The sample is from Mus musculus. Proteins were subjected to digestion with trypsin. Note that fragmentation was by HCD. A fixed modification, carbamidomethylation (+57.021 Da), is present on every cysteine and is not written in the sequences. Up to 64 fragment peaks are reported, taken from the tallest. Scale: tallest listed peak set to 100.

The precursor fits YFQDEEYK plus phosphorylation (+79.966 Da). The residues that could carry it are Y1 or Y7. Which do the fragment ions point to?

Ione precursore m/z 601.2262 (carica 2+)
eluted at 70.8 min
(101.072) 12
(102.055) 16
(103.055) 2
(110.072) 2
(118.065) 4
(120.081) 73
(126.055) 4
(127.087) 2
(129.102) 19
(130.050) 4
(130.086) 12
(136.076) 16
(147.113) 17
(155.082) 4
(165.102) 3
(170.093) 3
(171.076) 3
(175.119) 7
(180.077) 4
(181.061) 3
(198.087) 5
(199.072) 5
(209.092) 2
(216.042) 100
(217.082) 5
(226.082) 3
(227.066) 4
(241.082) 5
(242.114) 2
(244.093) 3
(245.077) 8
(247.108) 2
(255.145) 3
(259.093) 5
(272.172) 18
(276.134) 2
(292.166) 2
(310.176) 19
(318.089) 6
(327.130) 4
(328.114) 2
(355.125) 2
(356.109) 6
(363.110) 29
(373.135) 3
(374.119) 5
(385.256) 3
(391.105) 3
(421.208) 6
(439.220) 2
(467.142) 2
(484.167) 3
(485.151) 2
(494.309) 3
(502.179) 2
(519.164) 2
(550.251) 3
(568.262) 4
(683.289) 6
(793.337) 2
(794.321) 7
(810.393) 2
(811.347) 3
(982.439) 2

The site of modification is Y1; the peptide is Y[Phospho]FQDEEYK. Putting the modification on Y1 matches y2 at 310.176, y4 at 568.262 and y5 at 683.289; putting it on Y7 does not.

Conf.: firm, 99%
Identified fragments: 147.113 y1, 310.176 y2, 439.220 y3, 568.262 y4, 683.289 y5, 811.347 y6, 391.105 b2, 519.164 b3, 129.102 y1-H2O, 130.086 y1-NH3, 292.166 y2-H2O, 421.208 y3-H2O, 550.251 y4-H2O, 793.337 y6-H2O, 794.321 y6-NH3, 216.042 a1, 363.110 a2, 217.082 internal DE-CO, 227.066 internal DE-H2O, 241.082 internal EE-H2O, 244.093 internal QD, 245.077 internal DE, 259.093 internal EE, 276.134 internal FQ, 355.125 internal QDE-H2O, 356.109 internal DEE-H2O, 373.135 internal QDE, 374.119 internal DEE, 502.179 internal QDEE, 101.072 imm(Q), 102.055 imm(E), 120.081 imm(F), 136.076 imm(Y)